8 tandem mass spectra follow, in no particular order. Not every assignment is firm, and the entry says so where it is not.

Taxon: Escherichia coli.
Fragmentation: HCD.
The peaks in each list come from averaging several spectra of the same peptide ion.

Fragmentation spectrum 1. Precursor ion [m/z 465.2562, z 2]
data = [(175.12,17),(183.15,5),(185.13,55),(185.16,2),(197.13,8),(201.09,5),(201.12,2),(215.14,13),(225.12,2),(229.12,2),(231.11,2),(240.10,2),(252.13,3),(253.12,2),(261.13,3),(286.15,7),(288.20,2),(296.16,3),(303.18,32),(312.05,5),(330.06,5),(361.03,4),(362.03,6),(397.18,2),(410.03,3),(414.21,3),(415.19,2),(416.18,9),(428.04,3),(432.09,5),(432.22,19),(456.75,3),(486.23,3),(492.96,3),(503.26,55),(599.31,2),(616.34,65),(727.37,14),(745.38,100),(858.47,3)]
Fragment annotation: 175.12 = y1 +R, 303.18 = y2 +Q, 432.22 = y3 +E, 503.26 = y4 +A, 252.13 = y4++, 616.34 = y5 +L, 745.38 = y6 +E, 858.47 = y7 +L, 185.13 = b2 +AL, 286.15 = y2-NH3, 414.21 = y3-H2O, 415.19 = y3-NH3, 486.23 = y4-NH3, 599.31 = y5-NH3, 727.37 = y6-H2O, 296.16 = b3-H2O, 456.75 = parent-NH3++, 201.09 = int(AE)
Potential peptides:
  ALELAEQR (confidence 99%)

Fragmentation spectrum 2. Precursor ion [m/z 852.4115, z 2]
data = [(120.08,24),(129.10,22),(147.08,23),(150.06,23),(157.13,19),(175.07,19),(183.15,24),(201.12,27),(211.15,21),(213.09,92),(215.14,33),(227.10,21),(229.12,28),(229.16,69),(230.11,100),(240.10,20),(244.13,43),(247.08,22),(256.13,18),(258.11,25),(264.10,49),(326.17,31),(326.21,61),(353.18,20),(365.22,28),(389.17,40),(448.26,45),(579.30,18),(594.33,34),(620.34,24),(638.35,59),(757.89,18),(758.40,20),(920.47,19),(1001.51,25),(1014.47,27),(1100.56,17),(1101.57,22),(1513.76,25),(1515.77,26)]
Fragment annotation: 150.06 = y1 +M, 264.10 = y2 +N, 1014.47 = b10, 247.08 = y2-NH3, 157.13 = a2
Potential peptides:
  ALTEANGDIELAIENM (confidence 60%)

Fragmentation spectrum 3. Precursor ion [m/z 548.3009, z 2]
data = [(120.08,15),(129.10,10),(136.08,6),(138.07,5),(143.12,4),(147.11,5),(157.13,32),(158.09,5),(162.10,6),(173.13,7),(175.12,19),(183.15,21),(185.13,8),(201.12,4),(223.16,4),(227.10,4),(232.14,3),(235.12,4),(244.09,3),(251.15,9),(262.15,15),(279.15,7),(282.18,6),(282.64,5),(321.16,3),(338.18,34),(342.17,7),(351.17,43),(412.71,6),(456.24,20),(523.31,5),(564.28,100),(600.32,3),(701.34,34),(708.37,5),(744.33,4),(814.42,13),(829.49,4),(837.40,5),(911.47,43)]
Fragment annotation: 175.12 = y1 +R, 338.18 = y2 +Y, 564.28 = y4 +PE, 282.64 = y4++, 701.34 = y5 +H, 351.17 = y5++, 814.42 = y6 +L, 911.47 = y7 +P, 456.24 = y7++, 185.13 = b2 +AL, 282.18 = b3 +P, 158.09 = y1-NH3, 321.16 = y2-NH3, 342.17 = y5-H2O++, 157.13 = a2, 223.16 = int(LH-CO), 227.10 = int(PE), 235.12 = int(HP), 251.15 = int(LH), 136.08 = immonium Y
Potential peptides:
  ALPLHPEYR (confidence 99%)

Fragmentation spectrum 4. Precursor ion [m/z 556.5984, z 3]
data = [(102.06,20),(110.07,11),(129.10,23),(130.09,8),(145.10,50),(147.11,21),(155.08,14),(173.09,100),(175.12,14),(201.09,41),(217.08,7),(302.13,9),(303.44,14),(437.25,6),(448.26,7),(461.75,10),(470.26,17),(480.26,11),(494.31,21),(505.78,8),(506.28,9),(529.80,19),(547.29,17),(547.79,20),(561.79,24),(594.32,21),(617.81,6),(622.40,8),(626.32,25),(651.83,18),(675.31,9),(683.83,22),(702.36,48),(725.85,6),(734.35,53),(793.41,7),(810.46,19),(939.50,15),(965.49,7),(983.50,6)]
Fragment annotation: 175.12 = y1 +R, 480.26 = y9++, 561.79 = y10++ +Y, 626.32 = y11++ +E, 683.83 = y12++ +D, 734.35 = y13++ +T, 201.09 = b2 +AE, 302.13 = b3 +T, 448.26 = y9-CH4SO++, 529.80 = y10-CH4SO++, 594.32 = y11-CH4SO++, 651.83 = y12-CH4SO++, 675.31 = y12-NH3++, 702.36 = y13-CH4SO++, 725.85 = y13-NH3++, 173.09 = a2, 217.08 = int(TD), 102.06 = immonium E
Potential peptides:
  AETDEYM[+15.9949]AGGKRPAR (confidence 90%)

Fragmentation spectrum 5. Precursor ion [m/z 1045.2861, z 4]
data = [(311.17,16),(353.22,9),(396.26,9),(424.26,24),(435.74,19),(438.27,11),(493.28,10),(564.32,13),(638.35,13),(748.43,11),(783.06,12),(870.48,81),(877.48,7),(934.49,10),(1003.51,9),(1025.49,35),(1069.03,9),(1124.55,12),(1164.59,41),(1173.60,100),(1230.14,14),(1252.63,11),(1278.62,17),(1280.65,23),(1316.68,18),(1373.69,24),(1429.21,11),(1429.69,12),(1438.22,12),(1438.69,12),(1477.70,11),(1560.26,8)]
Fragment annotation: 870.48 = y7, 435.74 = y7++, 1173.60 = y20++, 1230.14 = y21++ +L, 1280.65 = y22++ +T, 1373.69 = y24++ +DA, 353.22 = b4, 424.26 = b5 +A, 748.43 = b9, 1164.59 = y20-H2O++, 1429.21 = y25-NH3++, 396.26 = a5, 438.27 = int(PGVAI), 493.28 = int(PAAPGV), 1429.69 = y25-NH3++ 13C
Potential peptides:
  ALPAAPGVAIAEGWQDATLPLMEQVYQASTLDPALERER (confidence 60%)

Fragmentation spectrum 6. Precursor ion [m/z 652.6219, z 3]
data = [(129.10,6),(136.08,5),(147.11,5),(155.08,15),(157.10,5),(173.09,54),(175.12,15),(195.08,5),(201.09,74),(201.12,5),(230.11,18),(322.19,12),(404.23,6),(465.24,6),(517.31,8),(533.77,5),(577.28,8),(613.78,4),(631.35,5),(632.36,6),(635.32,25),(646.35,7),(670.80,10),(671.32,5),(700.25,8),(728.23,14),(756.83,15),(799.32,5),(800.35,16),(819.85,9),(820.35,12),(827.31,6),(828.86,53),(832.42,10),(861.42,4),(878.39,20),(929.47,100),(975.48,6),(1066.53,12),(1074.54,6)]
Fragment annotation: 175.12 = y1 +R, 404.23 = y3 +TQ, 517.31 = y4 +L, 646.35 = y5 +E, 832.42 = y7 +GE, 929.47 = y8 +P, 465.24 = y8++, 1066.53 = y9 +H, 533.77 = y9++, 613.78 = y10++ +C[+57.0215], 670.80 = y11++ +N, 756.83 = y13++ +GD, 800.35 = y14++ +S, 828.86 = y15++ +G, 878.39 = y16++ +V, 201.09 = b2 +AE, 819.85 = y15-H2O++, 820.35 = y15-NH3++, 173.09 = a2, 129.10 = int(VG-CO), 155.08 = int(PG), 157.10 = int(VG), 230.11 = int(TQ), 671.32 = y11++ 13C
Potential peptides:
  AEVGSGDNC[+57.0215]HPGEELTQR (confidence 99%)

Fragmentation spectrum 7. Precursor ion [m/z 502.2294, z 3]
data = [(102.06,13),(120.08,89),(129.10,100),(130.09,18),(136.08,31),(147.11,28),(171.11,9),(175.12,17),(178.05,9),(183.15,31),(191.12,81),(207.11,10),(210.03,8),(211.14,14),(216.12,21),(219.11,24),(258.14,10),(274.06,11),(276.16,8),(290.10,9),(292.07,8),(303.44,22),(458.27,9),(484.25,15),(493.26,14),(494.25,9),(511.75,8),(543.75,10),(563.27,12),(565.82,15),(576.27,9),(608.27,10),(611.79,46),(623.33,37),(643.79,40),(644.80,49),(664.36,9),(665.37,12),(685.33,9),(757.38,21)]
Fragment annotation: 147.11 = y1 +K, 276.16 = y2 +E, 543.75 = y9++, 608.27 = y10++ +E, 643.79 = y11++ +A, 219.11 = b2 +AF, 129.10 = y1-H2O, 130.09 = y1-NH3, 258.14 = y2-H2O, 511.75 = y9-CH4SO++, 576.27 = y10-CH4SO++, 611.79 = y11-CH4SO++, 191.12 = a2, 102.06 = immonium E, 120.08 = immonium F, 136.08 = immonium Y
Potential peptides:
  AFAEM[+15.9949]RADGTYEK (confidence 90%)

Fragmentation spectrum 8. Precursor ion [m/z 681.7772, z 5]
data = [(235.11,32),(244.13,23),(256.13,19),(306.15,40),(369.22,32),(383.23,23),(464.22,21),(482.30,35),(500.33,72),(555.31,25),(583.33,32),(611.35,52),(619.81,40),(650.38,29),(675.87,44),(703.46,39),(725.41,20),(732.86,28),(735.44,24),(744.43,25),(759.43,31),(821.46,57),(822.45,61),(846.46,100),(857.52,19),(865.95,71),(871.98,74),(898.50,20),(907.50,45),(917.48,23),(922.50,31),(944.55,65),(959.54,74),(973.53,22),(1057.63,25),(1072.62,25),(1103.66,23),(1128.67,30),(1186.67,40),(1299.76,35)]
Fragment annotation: 500.33 = y5, 759.43 = y7 +MQ, 846.46 = y8 +S, 959.54 = y9 +L, 1072.62 = y10 +L, 1186.67 = y11 +N, 1299.76 = y12 +L, 650.38 = y12++, 735.44 = y14++ +GI, 821.46 = y16++ +GD, 871.98 = y17++ +T, 907.50 = y18++ +A, 898.50 = y18-H2O++, 256.13 = int(PGT), 369.22 = int(PGTI), 482.30 = int(PGTIL), 611.35 = int(PGTILE)
Potential peptides:
  AAPGTILEANKQGIQVATGDGILNLLSMQPAGKK (confidence 90%)